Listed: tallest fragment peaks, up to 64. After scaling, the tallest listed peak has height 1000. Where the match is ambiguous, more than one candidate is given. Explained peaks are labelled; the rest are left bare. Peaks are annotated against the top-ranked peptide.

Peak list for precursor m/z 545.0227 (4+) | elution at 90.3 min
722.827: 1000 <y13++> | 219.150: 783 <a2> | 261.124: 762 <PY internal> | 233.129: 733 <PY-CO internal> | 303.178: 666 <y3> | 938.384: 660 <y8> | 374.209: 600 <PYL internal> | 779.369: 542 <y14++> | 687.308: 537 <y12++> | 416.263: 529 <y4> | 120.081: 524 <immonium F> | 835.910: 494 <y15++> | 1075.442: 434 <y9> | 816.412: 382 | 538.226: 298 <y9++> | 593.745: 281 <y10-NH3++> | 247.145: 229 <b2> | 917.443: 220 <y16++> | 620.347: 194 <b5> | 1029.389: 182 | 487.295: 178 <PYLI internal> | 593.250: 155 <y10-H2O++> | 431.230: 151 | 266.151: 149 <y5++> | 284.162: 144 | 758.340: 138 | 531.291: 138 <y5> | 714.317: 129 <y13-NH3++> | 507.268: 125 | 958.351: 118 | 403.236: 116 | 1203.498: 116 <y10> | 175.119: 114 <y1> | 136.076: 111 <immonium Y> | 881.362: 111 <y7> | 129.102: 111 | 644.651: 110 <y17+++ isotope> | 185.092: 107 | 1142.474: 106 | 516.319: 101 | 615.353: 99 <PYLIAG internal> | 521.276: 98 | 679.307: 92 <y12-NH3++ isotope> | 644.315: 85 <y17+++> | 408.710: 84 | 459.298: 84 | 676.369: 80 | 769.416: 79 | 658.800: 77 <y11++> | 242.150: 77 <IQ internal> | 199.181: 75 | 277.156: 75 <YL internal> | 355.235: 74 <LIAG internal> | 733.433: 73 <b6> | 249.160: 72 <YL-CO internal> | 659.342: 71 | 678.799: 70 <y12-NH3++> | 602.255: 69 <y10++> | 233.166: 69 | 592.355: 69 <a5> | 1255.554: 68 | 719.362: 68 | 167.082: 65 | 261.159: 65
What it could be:
#1 FVPYLIAGIQHGC[+119.0041]QDIGAR | 90%
Theoretical neutral mass: 2176.0558 Da; Mass error: +2.7 ppm; Intensity explained: 81%; Bond coverage: 15 of 18; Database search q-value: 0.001; From protein: Inosine-5'-monophosphate dehydrogenase 1 (IMPDH1, P20839); Position in protein: 456-474

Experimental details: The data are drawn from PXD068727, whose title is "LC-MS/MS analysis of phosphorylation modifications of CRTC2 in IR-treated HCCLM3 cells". Source species: Homo sapiens. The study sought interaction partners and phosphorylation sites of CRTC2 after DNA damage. Sample conditions: strain: HCCLM3; material: cells; treatment: ionizing irradiation; extract: CRTC2 pull-down, tryptic digest. The protein sample was treated with trypsin for digestion. Precursors were fragmented using HCD; instrument: Orbitrap Eclipse.